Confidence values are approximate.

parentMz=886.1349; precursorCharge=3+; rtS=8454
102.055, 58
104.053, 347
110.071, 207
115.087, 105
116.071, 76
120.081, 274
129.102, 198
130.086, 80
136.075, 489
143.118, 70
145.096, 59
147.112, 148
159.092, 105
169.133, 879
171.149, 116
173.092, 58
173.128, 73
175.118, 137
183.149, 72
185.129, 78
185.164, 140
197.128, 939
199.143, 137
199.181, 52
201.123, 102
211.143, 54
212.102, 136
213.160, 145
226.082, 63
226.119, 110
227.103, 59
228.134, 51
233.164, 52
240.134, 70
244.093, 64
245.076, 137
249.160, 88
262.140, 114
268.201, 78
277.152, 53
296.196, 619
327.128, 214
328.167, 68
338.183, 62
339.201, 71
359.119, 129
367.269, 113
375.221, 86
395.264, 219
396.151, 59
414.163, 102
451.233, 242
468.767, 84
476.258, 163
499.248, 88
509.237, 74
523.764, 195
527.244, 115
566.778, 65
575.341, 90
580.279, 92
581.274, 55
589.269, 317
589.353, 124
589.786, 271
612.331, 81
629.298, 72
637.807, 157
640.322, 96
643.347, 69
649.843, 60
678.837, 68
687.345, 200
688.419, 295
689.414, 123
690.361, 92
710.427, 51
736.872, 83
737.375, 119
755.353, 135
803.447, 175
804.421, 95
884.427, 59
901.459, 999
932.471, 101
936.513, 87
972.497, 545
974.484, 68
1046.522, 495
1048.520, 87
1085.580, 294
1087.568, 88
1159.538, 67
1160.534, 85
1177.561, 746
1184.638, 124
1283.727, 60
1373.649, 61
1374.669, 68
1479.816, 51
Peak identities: 147.112 y1, 262.140 y2, 375.221 y3, 575.341 y5, 690.361 y6, 804.421 y7, 901.459 y8, 451.233 y8^2+, 972.497 y9, 1085.580 y10, 1184.638 y11, 1283.727 y12, 1479.816 y14, 476.258 b5, 589.353 b6, 688.419 b7, 803.447 b8, 932.471 b9, 1046.522 b10, 523.764 b10^2+, 1177.561 b11, 637.807 b12^2+, 687.345 b13^2+, 736.872 b14^2+, 129.102 y1-H2O, 130.086 y1-NH3, 884.427 y8-NH3, 1159.538 b11-H2O, 1160.534 b11-NH3, 580.279 b11-H2O^2+, 629.298 b12-NH3^2+, 678.837 b13-NH3^2+, 169.133 internal-PV-CO, 171.149 internal-VV-CO, 173.128 internal-SL-CO, 183.149 internal-PL-CO, 185.129 internal-LA, 185.164 internal-LV-CO, 197.128 internal-PV, 199.143 internal-VV, 201.123 internal-SL, 211.143 internal-PL, 212.102 internal-PN, 213.160 internal-LV, 226.082 internal-EN-H2O, 244.093 internal-EN, 245.076 internal-DE, 296.196 internal-PVV, 327.128 internal-PND, 328.167 internal-MPV, 339.201 internal-GPLA, 359.119 internal-DEN, 395.264 internal-PLAL, 414.163 internal-PNDS, 527.244 internal-PNDSL, 102.055 E immonium, 104.053 M immonium, 110.071 H immonium, 737.375 b14^2+ iso1
Peptide candidates:
- HGPLALVDENMPVVVIAPNDSLLDK [99%]
Modifications: none
Elemental formula: C118H194N30O37S
Monoisotopic mass: 2655.3942 Da
Precursor error: -4.3 ppm
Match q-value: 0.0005
Measured neutral mass: 2655.383 Da
Stretches of unproven order: H1-A5, S21-L22

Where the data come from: Protease used: trypsin. The measurements used Q Exactive as the mass spectrometer and HCD for fragmentation.